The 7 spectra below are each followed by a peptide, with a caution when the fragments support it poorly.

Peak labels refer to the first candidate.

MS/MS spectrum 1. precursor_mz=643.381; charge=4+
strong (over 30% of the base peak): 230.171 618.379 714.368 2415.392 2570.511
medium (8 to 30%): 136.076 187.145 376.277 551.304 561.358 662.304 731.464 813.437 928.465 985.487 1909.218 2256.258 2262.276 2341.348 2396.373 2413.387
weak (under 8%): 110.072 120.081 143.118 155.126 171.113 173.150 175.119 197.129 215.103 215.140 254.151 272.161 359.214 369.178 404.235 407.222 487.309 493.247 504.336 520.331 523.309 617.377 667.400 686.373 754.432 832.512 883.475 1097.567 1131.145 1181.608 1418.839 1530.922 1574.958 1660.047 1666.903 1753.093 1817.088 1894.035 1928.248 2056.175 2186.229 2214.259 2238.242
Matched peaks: parent = 2570.511 | cleaved tag = 230.171 | y1 = 376.277 | y11 = 1909.218 | b4 = 662.304 | b10 = 1817.088 | y3 = 520.331 | y6 = 883.475 | y5 = 754.432 | b8 = 1574.958 | b1 = 359.214 | imm(F) = 120.081 | y4 = 667.400
Best match: [+229.1629]-EGMDVVK[+229.1629]K[+229.1629]IESFGSK[+229.1629]
Confidence in the match: fairly high
Close rivals: none found

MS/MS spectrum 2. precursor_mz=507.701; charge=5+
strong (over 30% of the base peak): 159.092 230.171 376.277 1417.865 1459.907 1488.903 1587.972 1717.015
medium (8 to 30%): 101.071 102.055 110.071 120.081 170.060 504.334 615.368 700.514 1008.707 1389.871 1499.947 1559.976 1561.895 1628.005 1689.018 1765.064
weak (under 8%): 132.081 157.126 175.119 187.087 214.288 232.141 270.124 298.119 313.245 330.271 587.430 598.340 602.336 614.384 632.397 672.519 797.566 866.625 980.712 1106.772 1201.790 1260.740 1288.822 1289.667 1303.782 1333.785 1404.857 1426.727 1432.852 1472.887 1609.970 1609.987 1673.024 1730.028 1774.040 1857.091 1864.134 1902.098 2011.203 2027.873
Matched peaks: b7 = 1488.903 | b6 = 1417.865 | b9 = 1717.015 | imm(W) = 159.092 | b8 = 1587.972 | cleaved tag = 230.171 | y1 = 376.277 | y2 = 504.334 | a8 = 1559.976 | a6 = 1389.871 | y3-NH3 = 615.368 | a9 = 1689.018 | imm(E) = 102.055 | imm(Q) = 101.071 | b4 = 1201.790 | y3-H2O = 614.384 | y3 = 632.397 | b5 = 1288.822
Best match: [+229.1629]-QK[+229.1629]K[+229.1629]ESEAVEWQQK[+229.1629]
Confidence in the match: high
Close rivals: none found

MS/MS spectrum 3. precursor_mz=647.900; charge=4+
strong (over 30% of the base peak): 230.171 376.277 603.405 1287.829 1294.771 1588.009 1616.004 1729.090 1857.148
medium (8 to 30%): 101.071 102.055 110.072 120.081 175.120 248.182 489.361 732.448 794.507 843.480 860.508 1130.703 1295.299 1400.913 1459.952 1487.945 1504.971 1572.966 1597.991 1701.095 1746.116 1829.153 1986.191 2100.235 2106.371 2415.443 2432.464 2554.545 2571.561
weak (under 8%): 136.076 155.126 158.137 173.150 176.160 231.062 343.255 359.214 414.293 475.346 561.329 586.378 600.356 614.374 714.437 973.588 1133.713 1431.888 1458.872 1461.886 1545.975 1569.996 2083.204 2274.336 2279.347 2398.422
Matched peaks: b8 = 1616.004 | b5 = 1287.829 | cleaved tag = 230.171 | y1 = 376.277 | a8 = 1588.009 | b9 = 1729.090 | b10 = 1857.148 | y3 = 603.405 | b7 = 1487.945 | a9 = 1701.095 | y4 = 732.448 | y2 = 489.361 | a10 = 1829.153 | b11 = 1986.191 | b8-H2O = 1597.991 | imm(Q) = 101.071 | imm(E) = 102.055 | y5 = 860.508 | b6 = 1400.913 | a7 = 1459.952 | y5-NH3 = 843.480 | b12 = 2100.235 | y4-H2O = 714.437 | y3-NH3 = 586.378 | b1 = 359.214 | y6 = 973.588 | b12-NH3 = 2083.204
Best match: [+229.1629]-EVK[+229.1629]K[+229.1629]DLSQLQENLK[+229.1629]
Confidence in the match: high
Close rivals: none found

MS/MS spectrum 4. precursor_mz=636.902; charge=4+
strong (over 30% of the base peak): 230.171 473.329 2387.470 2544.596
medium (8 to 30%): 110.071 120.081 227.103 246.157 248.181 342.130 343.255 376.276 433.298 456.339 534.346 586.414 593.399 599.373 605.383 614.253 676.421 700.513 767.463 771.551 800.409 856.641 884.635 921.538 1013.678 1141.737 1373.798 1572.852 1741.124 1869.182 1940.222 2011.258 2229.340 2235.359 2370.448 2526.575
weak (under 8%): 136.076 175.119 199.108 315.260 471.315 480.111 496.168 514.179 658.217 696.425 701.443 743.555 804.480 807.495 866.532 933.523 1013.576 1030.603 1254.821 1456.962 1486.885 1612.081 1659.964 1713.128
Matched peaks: parent = 2544.596 | cleaved tag = 230.171 | b10 = 1869.182 | y1 = 376.276 | b6 = 1141.737 | b5 = 1013.678 | y3 = 534.346 | b3 = 771.551 | y4 = 605.383 | b1 = 343.255 | y2 = 433.298 | y5 = 676.421 | b9 = 1741.124 | b11 = 1940.222 | b12 = 2011.258 | b4 = 884.635 | a4 = 856.641 | b2 = 700.513 | b7 = 1254.821 | y7 = 933.523 | b8 = 1612.081 | y6 = 804.480 | a1 = 315.260 | a3 = 743.555 | a9 = 1713.128
Best match: [+229.1629]-LK[+229.1629]AIEQLK[+229.1629]EQAATGK[+229.1629]
Confidence in the match: high
Close rivals: none found

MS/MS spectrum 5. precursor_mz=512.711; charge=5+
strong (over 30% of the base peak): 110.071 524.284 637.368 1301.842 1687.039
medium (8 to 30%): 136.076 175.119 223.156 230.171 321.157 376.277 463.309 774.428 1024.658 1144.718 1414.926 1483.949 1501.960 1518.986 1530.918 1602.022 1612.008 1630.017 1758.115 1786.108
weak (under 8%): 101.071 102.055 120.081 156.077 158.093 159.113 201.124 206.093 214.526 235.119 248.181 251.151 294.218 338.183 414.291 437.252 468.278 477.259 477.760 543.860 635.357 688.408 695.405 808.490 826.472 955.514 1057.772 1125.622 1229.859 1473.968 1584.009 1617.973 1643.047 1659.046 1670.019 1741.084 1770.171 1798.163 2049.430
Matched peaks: b9 = 1687.039 | imm(H) = 110.071 | b5 = 1301.842 | y4 = 524.284 | y5 = 637.368 | b8 = 1630.017 | a8 = 1602.022 | b7 = 1501.960 | cleaved tag = 230.171 | y6 = 774.428 | y1 = 175.119 | b6 = 1414.926 | y2-NH3 = 321.157 | b7-H2O = 1483.949 | a10 = 1758.115 | imm(Y) = 136.076 | b10 = 1786.108 | b8-H2O = 1612.008 | HI-CO internal = 223.156 | b9-NH3 = 1670.019 | a9 = 1659.046 | y1-NH3 = 158.093 | y3 = 437.252 | a7 = 1473.968 | y2 = 338.183 | HI internal = 251.151 | imm(Q) = 101.071 | IS internal = 201.124 | imm(E) = 102.055 | b1(2+) = 294.218 | b3 = 1057.772
Best match: [+229.1629]-K[+229.1629]LK[+229.1629]EDISQGVHISVYR
Confidence in the match: high
Close rivals: none found

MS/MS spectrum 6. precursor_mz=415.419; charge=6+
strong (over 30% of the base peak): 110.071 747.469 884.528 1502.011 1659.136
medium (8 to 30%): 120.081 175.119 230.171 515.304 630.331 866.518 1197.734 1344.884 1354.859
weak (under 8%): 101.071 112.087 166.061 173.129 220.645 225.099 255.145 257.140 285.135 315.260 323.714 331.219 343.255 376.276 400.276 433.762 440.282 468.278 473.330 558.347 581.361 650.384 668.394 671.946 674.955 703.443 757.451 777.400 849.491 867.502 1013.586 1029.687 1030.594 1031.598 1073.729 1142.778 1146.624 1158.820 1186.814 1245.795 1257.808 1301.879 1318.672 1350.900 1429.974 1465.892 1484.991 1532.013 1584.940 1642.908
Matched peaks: imm(H) = 110.071 | y8 = 1354.859 | cleaved tag = 230.171 | y1 = 175.119 | b2 = 468.278 | b4 = 668.394 | y9-NH3 = 1465.892 | y6 = 1142.778 | b1 = 331.219 | b4-H2O = 650.384 | imm(Q) = 101.071 | y7 = 1257.808 | y2-NH3 = 255.145 | imm(R-NH3) = 112.087 | a2 = 440.282 | b3 = 581.361
Best match: [+229.1629]-THLSLSHQPDK[+229.1629]K[+229.1629]GVPR
Confidence in the match: high
Close rivals: none found

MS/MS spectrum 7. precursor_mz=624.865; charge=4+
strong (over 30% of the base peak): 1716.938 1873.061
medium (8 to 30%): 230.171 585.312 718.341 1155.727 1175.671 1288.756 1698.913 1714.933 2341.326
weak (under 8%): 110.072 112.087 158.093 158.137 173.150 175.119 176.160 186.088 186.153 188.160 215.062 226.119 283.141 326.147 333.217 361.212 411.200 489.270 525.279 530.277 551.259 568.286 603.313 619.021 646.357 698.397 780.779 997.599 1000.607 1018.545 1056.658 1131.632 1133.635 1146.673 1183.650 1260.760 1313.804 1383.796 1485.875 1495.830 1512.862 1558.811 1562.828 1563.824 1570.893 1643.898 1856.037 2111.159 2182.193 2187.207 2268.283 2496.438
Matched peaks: cleaved tag = 230.171 | parent = 2496.438 | b6 = 1183.650 | imm(H) = 110.072 | y8 = 1313.804
Best match: [+229.1629]-HESQK[+229.1629]DYVK[+229.1629]GFGGK[+229.1629]
Confidence in the match: low
Close rivals: none found

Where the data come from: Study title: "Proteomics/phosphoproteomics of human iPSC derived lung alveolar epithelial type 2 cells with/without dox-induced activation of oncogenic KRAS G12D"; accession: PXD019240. In terms of species, the sample is from Homo sapiens. For digestion, trypsin was used. The spectra were recorded on Q Exactive HF-X. Fragments with a clear isotope pattern were recalculated as singly charged ions.